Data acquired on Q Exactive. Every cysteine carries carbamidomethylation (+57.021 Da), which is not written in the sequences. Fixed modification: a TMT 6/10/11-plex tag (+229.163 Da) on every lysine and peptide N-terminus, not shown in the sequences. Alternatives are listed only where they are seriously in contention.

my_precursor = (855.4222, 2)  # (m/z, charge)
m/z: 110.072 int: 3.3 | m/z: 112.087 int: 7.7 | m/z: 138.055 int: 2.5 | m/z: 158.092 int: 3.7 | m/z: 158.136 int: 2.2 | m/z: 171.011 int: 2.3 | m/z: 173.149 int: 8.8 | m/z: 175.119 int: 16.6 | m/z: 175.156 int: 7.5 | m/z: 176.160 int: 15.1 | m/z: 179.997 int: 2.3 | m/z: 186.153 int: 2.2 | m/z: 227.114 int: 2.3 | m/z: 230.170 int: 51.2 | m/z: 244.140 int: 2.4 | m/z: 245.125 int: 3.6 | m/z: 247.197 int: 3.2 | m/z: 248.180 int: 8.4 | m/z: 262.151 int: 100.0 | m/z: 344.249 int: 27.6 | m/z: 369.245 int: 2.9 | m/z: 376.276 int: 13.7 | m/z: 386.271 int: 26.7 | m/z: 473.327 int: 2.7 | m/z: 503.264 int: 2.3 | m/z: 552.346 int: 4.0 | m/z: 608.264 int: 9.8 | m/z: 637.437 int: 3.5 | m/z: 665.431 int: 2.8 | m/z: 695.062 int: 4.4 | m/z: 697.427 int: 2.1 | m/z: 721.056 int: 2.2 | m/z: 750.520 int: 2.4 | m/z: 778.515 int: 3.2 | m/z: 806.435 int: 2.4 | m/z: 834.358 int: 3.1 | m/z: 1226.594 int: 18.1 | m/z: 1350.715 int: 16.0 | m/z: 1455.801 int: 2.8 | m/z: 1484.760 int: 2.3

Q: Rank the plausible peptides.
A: RPS[Phospho]ILPEGSSDSR 99%

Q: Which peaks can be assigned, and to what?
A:
y1 175.119
y2 262.151
y6 608.264
y8 834.358
b1 386.271
y1-17 158.092
y2-18 244.140
y2-17 245.125
y12-98 1226.594
b3-98 552.346
b4-98 665.431
b5-98 778.515
b11-98 1350.715
p-98^2 806.435
immonium R-17 112.087
cleaved tag 230.170

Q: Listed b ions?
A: b1.

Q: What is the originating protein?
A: Rho guanine nucleotide exchange factor 5 (ARHGEF5, Q12774), residues 1042 to 1054.